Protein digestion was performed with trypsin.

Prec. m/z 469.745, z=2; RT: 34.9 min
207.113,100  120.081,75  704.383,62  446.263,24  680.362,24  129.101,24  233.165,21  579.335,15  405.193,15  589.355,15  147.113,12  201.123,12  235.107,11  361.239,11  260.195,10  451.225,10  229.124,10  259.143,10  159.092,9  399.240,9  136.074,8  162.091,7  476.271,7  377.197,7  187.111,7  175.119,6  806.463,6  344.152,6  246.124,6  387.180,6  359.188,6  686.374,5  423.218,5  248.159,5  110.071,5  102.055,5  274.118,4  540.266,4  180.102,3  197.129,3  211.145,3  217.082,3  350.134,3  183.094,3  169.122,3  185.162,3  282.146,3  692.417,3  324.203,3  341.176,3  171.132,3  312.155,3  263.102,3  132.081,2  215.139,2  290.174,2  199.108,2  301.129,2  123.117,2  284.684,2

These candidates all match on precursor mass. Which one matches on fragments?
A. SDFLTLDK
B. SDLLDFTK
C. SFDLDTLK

C: SFDLDTLK.

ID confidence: 0.99
Fragment ions:
- y1, 147.11
- y2, 260.20
- y3, 361.24
- y4, 476.27
- y5, 589.36
- y6, 704.38
- b2, 235.11
- b3, 350.13
- y1-H2O, 129.10
- y6-H2O, 686.37
- a2, 207.11
- internal TL-H2O, 197.13
- internal TL, 215.14
- internal DT, 217.08
- internal FD, 263.10
- immonium F, 120.08